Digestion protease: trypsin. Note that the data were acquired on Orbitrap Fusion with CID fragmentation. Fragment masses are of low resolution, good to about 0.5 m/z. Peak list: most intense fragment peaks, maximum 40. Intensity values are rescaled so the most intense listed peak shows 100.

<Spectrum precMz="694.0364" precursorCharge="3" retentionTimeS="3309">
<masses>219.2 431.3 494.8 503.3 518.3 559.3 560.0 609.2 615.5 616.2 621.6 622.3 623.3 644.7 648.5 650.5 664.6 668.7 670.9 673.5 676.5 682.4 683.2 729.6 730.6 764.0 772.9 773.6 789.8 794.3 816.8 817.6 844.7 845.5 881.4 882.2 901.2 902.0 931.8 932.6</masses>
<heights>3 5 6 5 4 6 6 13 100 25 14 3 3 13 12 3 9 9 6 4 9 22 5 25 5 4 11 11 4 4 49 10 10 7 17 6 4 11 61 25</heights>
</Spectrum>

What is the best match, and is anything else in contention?
AFTESSGIAVETRDISLAGR 0.99

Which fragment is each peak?
615.5 is y18-H2O+++ | 931.8 is y18++ | 816.8 is y16++ | 616.2 is y6+ | 729.6 is y14++ | 881.4 is y17++ | 621.6 is y18+++ | 609.2 is y11++ | 644.7 is y12++ | 772.9 is y15++ | 494.8 is y9++ | 559.3 is y10++ | 503.3 is y5+ | 431.3 is b4-H2O+ | 764.0 is y15-H2O++ | 518.3 is b5-H2O+ | 219.2 is b2+

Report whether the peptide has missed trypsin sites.
The chain stayed uncut after R13, which makes 1.

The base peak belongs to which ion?
m/z 615.5, ion y18-H2O+++, the last 18 residues (TESSGIAVETRDISLAGR), charge 3+ after loss of water.

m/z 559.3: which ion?
m/z 559.3 is y10++: the last 10 residues (ETRDISLAGR), charge 2+.

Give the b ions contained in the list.
b2.